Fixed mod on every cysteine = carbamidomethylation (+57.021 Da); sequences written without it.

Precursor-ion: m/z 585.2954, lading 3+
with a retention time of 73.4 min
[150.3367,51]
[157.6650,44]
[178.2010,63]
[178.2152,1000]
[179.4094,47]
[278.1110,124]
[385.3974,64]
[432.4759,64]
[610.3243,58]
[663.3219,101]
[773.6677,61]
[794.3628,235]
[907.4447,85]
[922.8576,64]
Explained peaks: y4+ (663.3219) | y5+ +M (794.3628) | y6+ +I (907.4447) | b2+ +YN (278.1110)
Candidate peptides:
- YNILGTNAIMDK[GG]MR, 90%
Chemical formula: C74H124N22O23S2 | Matched intensity: 26% | Backbone bonds with an ion: 4 of 13 | Protein: Heterogeneous nuclear ribonucleoprotein U-like protein 1 (HNRNPUL1, Q9BUJ2) | Position in protein: 450-463 | Organism: Homo sapiens | Order not shown by the fragments: Y1-N2, I3-A8, D11-R14

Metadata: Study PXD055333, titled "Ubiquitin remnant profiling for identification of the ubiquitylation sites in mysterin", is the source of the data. Organism of origin: Homo sapiens. Sample details: strain: HEK293T; material: cells; genotype: mysterin ATPase mutant (K2426A/K2775A) overexpression; extract: K-ε-GG ubiquitin remnant peptide enrichment. Proteolysis was carried out with trypsin. The measurements used Orbitrap Fusion Lumos as the mass spectrometer and HCD for fragmentation.